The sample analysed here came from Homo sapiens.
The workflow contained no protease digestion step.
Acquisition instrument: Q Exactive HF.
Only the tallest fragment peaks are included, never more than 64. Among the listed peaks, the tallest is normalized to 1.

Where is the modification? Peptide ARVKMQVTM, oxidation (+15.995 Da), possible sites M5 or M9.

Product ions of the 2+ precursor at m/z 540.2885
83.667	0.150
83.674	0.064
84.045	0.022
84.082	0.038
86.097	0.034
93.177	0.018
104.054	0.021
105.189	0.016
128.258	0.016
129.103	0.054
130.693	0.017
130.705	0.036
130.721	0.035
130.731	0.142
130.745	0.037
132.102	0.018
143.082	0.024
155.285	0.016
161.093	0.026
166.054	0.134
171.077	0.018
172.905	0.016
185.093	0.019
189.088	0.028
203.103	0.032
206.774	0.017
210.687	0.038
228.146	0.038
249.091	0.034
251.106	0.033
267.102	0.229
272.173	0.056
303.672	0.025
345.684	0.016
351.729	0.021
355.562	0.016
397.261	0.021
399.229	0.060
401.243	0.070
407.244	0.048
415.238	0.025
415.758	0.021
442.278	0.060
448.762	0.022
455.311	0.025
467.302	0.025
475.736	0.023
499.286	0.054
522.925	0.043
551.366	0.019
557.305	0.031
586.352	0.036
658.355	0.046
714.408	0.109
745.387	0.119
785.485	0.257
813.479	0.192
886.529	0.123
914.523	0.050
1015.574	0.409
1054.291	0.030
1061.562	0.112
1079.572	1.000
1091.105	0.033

A modification at M9 accounts for y1 at 166.054, y2 at 267.102 and b7 at 813.479, whereas one at M5 does not. Localized to M9: ARVKMQVTM(ox).

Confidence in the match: confident, 99%
Marked peaks: [(84.045, "immonium Q-NH3"), (84.082, "immonium K-NH3"), (104.054, "immonium M"), (166.054, "y1"), (203.103, "y2-CH4SO"), (228.146, "b2"), (249.091, "y2-H2O"), (267.102, "y2"), (407.244, "b7^2"), (448.762, "b8-H2O^2"), (455.311, "b4"), (586.352, "b5"), (714.408, "b6"), (785.485, "a7"), (813.479, "b7"), (886.529, "a8"), (914.523, "b8"), (1079.572, "prec")]